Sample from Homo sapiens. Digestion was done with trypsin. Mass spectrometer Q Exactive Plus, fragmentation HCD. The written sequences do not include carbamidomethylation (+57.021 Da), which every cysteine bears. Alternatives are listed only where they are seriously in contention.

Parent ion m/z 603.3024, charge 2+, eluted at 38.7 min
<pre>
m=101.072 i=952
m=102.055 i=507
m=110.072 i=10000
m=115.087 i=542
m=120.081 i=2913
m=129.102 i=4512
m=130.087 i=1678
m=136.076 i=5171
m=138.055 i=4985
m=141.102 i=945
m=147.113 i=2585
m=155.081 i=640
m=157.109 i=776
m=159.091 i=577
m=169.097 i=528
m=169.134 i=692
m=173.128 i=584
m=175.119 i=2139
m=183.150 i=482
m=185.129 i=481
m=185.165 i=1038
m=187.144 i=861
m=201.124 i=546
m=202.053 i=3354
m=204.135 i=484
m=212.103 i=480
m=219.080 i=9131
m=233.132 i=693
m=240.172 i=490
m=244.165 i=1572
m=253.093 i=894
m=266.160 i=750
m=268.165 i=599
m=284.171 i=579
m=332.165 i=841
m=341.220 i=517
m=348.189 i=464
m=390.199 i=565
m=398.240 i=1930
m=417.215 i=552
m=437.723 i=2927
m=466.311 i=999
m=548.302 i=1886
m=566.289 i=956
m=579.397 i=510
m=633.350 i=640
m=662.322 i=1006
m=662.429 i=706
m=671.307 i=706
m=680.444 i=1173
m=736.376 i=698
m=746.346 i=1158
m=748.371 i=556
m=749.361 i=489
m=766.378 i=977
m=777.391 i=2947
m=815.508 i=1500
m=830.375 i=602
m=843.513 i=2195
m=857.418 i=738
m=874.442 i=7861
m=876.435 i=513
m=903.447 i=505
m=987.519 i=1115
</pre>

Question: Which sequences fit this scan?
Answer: AM(ox)LPPNSFQGK [confident]

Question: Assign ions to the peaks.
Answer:
mz,ion
147.11,y1
204.14,y2
566.29,y5
777.39,y7
874.44,y8
437.72,y8^2
987.52,y9
219.08,b2
332.17,b3
129.10,y1-H2O
130.09,y1-NH3
662.32,y6-H2O
857.42,y8-NH3
155.08,b2-CH4SO
268.17,b3-CH4SO
101.07,imm(Q)
120.08,imm(F)

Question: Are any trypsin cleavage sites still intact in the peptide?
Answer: The peptide contains none.

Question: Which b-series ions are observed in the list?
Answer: b2 and b3.

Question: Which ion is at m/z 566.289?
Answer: The peak at m/z 566.289 is y5: the last 5 residues (SFQGK), charge 1+.

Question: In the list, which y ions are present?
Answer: y1, y2, y5, y7, y8 and y9.